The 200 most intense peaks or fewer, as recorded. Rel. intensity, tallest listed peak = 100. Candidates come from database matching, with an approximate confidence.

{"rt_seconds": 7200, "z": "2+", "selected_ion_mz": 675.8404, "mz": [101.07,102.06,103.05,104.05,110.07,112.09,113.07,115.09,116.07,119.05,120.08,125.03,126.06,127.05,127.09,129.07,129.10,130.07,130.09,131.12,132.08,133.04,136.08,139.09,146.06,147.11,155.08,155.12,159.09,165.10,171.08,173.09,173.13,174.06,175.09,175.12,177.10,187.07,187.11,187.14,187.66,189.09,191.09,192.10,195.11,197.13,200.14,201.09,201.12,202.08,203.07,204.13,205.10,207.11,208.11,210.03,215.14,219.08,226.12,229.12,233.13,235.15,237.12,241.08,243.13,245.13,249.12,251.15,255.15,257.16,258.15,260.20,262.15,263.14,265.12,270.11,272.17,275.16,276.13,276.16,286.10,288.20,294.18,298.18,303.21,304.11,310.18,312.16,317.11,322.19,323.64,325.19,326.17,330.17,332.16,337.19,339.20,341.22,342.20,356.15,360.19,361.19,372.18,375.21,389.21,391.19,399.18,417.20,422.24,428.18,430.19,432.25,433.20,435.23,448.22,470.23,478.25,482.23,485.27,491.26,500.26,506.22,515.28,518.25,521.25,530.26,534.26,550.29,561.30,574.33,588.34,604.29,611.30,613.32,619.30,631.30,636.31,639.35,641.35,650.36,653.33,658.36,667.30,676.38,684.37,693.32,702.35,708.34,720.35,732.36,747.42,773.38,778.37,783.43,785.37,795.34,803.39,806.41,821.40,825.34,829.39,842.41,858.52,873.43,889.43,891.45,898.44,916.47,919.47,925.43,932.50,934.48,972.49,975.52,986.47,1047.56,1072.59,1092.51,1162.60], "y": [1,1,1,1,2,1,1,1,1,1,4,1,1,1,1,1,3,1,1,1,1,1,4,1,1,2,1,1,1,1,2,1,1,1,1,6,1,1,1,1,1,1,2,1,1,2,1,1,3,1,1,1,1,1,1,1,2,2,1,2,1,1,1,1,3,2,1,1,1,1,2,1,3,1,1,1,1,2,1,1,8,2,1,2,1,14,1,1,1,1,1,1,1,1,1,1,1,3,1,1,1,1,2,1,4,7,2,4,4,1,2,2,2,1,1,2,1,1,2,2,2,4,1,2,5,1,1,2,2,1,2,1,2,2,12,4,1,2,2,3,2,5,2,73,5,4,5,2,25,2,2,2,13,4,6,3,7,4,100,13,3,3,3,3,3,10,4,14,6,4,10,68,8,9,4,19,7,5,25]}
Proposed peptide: STDLLTTLDESR
Probability correct: 99%
Mods: none | Formula: C55H95N15O24 | Error: -0.9 ppm | Matched intensity: 50% | Order not fixed by the main ion series: S1-T2
Fragment matches: 175.12 y1; 262.15 y2; 391.19 y3; 506.22 y4; 619.30 y5; 720.35 y6; 821.40 y7; 934.48 y8; 1047.56 y9; 1162.60 y10; 189.09 b2; 304.11 b3; 417.20 b4; 245.13 y2-NH3; 702.35 y6-H2O; 803.39 y7-H2O; 916.47 y8-H2O; 515.28 y9-H2O++; 171.08 b2-H2O; 286.10 b3-H2O; 399.18 b4-H2O; 613.32 b6-H2O; 389.21 a4; 187.14 int(LT-CO); 197.13 int(LT-H2O); 201.12 int(DL-CO); 215.14 int(LT); 229.12 int(DL); 312.16 int(TDL-H2O); 330.17 int(TDL); 342.20 int(DLL); 102.06 imm E; 112.09 imm R-NH3

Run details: Species listed for the study: Homo sapiens and Toxoplasma gondii RH. Sample details: strain: RH AP2XII-1 mAID / AP2XI-2 mAID; material: infected human foreskin fibroblast cells; genotype: AP2XII-1 and AP2XI-2 conditional double knockdown (auxin-inducible degron); treatment: indole-3-acetic acid (AP2 depletion); time: 48 h; medium: DMEM with 10% fetal bovine serum. Proteolytic enzyme: trypsin. Spectra from Q Exactive HF.